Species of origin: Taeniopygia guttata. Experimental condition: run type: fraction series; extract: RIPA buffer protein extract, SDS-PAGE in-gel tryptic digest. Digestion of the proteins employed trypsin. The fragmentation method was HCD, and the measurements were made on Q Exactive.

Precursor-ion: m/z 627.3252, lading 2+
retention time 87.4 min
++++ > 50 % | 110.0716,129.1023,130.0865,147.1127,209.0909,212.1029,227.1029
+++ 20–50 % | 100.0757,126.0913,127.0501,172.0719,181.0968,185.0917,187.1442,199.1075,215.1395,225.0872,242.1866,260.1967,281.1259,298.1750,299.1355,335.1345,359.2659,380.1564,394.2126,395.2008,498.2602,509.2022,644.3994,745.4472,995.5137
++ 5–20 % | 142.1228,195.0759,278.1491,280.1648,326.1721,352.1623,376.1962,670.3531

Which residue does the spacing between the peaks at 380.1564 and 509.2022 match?
For a gap of 129.0458, the match is glutamate (E), with residue mass 129.0426.

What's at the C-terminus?
Lysine, symbol K.

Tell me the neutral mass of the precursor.
Computed: 1252.636 Da. Method: (m/z − 1.00728) × 2.

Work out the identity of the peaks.
129.1023  y1-18
130.0865  y1-17
147.1127  y1
181.0968  a2
209.0909  b2
242.1866  y2-18
260.1967  y2
352.1623  a4
359.2659  y3
380.1564  b4
509.2022  b5
644.3994  y6
745.4472  y7

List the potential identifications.
(-17.03)-QPGNETADVVLK 0.99